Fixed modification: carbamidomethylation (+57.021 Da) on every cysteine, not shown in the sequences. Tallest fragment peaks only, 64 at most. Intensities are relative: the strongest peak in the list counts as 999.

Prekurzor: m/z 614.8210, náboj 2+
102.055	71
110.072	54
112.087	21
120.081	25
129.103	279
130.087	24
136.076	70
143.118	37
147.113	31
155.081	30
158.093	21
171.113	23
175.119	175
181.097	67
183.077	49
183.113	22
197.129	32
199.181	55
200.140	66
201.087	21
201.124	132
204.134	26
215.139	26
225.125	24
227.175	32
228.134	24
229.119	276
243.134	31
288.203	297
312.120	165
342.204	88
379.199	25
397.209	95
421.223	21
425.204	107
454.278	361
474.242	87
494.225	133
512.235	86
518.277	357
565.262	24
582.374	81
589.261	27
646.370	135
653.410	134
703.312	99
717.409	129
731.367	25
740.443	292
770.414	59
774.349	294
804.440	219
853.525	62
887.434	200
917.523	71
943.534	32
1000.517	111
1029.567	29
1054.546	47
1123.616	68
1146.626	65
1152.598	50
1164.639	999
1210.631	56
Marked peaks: 175.119 [y(1) +R], 421.223 [y(3) +VM[Oxidation]], 518.277 [y(4) +P], 646.370 [y(5) +K], 717.409 [y(6) +A], 804.440 [y(7) +S], 917.523 [y(8) +L], 183.077 [b(2) +[Gln->pyro-Glu]-QA], 312.120 [b(3) +E], 425.204 [b(4) +L], 512.235 [b(5) +S], 158.093 [y(1)-NH3], 454.278 [y(4)-CH4SO], 582.374 [y(5)-CH4SO], 653.410 [y(6)-CH4SO], 740.443 [y(7)-CH4SO], 853.525 [y(8)-CH4SO], 494.225 [b(5)-H2O], 565.262 [b(6)-H2O], 155.081 [a(2)], 397.209 [a(4)], 102.055 [E immonium], 112.087 [R-NH3 immonium]
Candidates, best first:
1. [Gln->pyro-Glu]-QAELSAKPVM[Oxidation]R	0.99
Chemical formula: C52H89N15O17S
Monoisotopic mass: 1227.6282 Da
Precursor mass error: -0.6 ppm
Explained intensity: 41%
Bonds covered: 8 of 10
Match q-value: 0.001
Precursor neutral mass: 1227.627 Da
Stretches of unproven order: Q1-A2, V9-M10

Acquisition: The sample is from Trypanosoma brucei. Recorded for this sample: material: cells; time: bloodstream form. enzyme=trypsin. MS/MS acquired on Q Exactive. Fragments with a clear isotope pattern were recalculated as singly charged ions.